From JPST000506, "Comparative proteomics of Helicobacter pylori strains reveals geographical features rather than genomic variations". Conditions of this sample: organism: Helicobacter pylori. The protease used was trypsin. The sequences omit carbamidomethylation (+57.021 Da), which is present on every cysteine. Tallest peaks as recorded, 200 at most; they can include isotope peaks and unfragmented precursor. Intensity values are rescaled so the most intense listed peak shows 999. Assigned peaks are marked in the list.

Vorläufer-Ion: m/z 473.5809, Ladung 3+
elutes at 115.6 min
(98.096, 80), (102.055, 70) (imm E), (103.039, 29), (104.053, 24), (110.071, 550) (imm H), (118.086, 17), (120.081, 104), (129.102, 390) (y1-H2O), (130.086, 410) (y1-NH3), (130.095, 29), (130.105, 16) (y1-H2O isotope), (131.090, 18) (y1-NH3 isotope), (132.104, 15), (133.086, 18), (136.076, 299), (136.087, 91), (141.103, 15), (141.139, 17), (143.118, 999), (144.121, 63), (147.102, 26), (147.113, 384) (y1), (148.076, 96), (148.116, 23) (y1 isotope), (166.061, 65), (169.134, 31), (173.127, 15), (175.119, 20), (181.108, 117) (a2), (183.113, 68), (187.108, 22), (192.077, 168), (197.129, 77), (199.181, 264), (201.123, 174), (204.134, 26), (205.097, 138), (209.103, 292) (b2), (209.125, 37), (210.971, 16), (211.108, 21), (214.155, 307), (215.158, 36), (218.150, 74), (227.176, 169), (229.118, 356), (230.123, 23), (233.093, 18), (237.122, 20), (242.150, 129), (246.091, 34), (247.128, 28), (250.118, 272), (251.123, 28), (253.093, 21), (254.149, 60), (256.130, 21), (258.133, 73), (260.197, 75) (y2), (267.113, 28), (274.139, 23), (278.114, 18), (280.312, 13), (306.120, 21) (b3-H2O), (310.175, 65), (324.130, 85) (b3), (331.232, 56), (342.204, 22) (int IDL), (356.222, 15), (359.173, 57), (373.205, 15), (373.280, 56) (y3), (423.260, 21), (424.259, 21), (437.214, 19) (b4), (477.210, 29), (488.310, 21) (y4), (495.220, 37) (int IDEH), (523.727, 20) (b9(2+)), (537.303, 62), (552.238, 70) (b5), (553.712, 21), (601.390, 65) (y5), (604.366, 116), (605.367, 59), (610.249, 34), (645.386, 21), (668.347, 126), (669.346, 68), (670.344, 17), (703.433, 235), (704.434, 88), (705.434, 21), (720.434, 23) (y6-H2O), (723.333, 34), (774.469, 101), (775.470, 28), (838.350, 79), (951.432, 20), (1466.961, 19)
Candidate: AHDIDEHIDLIK - 99%
PTMs: none
Calculated mass: 1417.7201 Da
Precursor error: +0.5 ppm
Share of listed intensity explained: 31%
Cleavages seen: 9 of 11
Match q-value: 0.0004
Residues whose order the peaks leave open: A1-H2, E6-H7